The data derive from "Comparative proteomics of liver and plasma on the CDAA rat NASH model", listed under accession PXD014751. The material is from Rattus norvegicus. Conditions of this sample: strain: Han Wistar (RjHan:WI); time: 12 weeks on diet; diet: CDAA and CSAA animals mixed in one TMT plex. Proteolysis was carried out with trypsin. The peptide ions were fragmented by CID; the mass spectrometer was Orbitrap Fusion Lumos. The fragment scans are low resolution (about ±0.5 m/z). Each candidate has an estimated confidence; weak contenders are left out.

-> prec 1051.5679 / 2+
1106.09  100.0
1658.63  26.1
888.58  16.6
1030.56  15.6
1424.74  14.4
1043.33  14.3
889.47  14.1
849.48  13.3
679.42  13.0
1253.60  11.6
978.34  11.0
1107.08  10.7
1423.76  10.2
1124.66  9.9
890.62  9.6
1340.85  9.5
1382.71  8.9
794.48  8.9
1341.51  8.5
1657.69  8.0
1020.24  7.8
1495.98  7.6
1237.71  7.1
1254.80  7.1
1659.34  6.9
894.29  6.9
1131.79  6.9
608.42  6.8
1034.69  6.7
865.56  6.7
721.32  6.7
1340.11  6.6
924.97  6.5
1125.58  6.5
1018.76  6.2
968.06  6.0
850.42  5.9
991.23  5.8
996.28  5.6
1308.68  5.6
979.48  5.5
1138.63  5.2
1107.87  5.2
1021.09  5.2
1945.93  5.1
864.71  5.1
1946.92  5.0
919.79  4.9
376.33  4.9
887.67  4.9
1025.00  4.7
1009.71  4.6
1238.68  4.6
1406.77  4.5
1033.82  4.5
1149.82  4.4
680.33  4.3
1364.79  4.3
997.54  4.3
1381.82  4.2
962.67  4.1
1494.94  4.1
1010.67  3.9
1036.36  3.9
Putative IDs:
* [TMT6plex]-SQYLQFQLADMATK[TMT6plex] 0.99
Error: -3.4 ppm | Backbone bonds with an ion: 8 of 13 | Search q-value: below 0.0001 | Precursor neutral mass: 2101.121 Da | Residues whose order the peaks leave open: S1-Y3, F6-Q7, M11-T13
Ion assignments:
| m/z | ion |
|---|---|
| 849.48 | b5 |
| 679.42 | y4 |
| 1253.60 | y9 |
| 1423.76 | b10 |
| 1124.66 | b7 |
| 794.48 | y5 |
| 1237.71 | b8 |
| 608.42 | b3 |
| 865.56 | y6 |
| 721.32 | b4 |
| 1125.58 | b7 iso1 |
| 850.42 | b5 iso1 |
| 1308.68 | b9 |
| 376.33 | y1 |
| 1238.68 | b8 iso1 |
| 1406.77 | b10-NH3 |
| 680.33 | y4 iso1 |
| 1364.79 | y10-NH3 |
| 1381.82 | y10 |
| 1494.94 | y11 |